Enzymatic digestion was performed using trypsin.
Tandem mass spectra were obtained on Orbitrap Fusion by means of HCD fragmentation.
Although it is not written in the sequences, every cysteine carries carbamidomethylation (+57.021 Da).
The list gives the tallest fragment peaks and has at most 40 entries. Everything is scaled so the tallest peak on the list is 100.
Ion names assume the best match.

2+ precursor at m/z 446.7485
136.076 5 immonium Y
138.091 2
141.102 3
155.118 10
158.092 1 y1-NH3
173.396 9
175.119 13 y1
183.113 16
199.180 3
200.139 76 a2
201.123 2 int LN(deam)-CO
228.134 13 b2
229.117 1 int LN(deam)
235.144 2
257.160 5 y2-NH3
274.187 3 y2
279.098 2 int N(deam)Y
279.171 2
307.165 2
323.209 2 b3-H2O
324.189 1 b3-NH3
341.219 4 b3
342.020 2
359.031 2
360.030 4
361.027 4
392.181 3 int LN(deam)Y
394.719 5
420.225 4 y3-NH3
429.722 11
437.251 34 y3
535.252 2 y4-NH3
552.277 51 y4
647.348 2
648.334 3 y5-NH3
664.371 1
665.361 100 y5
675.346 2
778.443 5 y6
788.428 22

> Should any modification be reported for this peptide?
Yes. Reportable: deamidation on N4.

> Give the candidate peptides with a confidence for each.
  NLLN(deam)YVR, confident

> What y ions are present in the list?
y1, y2, y3, y4, y5 and y6.